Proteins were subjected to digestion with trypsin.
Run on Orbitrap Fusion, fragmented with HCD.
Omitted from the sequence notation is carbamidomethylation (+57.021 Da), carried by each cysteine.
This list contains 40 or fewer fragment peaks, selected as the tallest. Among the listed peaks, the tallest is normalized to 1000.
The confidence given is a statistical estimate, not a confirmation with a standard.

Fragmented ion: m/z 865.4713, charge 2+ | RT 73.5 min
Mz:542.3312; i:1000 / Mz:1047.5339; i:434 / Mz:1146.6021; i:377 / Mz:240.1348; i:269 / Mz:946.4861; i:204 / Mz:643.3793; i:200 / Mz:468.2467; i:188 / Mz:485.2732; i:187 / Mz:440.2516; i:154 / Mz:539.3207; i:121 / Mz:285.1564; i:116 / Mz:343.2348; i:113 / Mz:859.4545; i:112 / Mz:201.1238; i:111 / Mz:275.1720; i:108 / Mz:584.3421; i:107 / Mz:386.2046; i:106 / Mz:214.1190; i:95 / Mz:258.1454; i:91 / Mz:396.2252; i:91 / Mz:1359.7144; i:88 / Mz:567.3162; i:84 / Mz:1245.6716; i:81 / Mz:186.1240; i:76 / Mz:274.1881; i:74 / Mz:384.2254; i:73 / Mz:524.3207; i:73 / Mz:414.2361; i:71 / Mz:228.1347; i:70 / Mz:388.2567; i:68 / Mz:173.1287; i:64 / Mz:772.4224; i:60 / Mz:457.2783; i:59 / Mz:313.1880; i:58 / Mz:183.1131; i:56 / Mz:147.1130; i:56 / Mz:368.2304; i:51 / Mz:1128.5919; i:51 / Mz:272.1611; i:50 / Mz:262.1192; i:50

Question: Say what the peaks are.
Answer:
147.1130 y1
173.1287 a2
183.1131 b2-H2O
186.1240 internal NV-CO
201.1238 b2
214.1190 internal NV
228.1347 internal LN
240.1348 b3-H2O
258.1454 b3
272.1611 internal TGL
275.1720 y3
285.1564 internal GLN
313.1880 internal NVV
384.2254 internal GLNV
386.2046 internal TGLN
388.2567 y4
396.2252 internal PGLGA
414.2361 internal NVVT
457.2783 a5
468.2467 b5-NH3
485.2732 b5
542.3312 y6
567.3162 b6-NH3
584.3421 b6
643.3793 y7
772.4224 y8
859.4545 y9
946.4861 y10
1047.5339 y11
1128.5919 y12-H2O
1146.6021 y12
1245.6716 y13
1359.7144 y14

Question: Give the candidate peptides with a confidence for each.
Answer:
  VTGLNVVTSSETPGLGAK	99%

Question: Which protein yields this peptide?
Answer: Ion-translocating oxidoreductase complex subunit G (rnfG, D5RF78), residues 107 to 124.

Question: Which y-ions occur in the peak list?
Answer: y1, y3, y4, y6, y7, y8, y9, y10, y11, y12, y13 and y14.